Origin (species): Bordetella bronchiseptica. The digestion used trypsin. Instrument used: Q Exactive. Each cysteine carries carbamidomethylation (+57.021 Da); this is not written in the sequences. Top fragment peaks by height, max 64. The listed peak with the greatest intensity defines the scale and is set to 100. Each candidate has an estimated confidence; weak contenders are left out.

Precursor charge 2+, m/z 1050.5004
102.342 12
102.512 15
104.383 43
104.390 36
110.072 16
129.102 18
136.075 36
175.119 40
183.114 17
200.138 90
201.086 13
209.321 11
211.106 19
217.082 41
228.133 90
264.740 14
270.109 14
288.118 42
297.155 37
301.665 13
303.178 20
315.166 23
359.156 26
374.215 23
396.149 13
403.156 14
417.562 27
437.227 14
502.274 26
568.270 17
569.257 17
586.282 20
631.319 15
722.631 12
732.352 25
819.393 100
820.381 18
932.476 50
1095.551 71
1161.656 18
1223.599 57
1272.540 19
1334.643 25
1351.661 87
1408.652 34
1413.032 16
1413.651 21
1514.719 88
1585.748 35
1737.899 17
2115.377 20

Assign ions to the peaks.
mz,ion
175.119,y1
303.178,y2
374.215,y3
502.274,y4
631.319,y5
732.352,y6
819.393,y7
932.476,y8
1095.551,y9
1223.599,y10
1351.661,y11
1514.719,y12
1585.748,y13
228.133,b2
315.166,b3
586.282,b6
1334.643,y11-17
820.381,y14-17^2+
211.106,b2-17
297.155,b3-18
568.270,b6-18
569.257,b6-17
200.138,a2
201.086,internal EA
217.082,internal SE
270.109,internal SEA-18
288.118,internal SEA
359.156,internal TEQ
136.075,imm. Y

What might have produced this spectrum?
NLSEAAYQQYLSTEQAQR
Reliability: 0.99

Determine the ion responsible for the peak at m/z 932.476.
m/z 932.476 is y8: the last 8 residues (LSTEQAQR), charge 1+.

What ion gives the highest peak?
Assignment for m/z 819.393: y7, i.e. the last 7 residues (STEQAQR), charge 1+.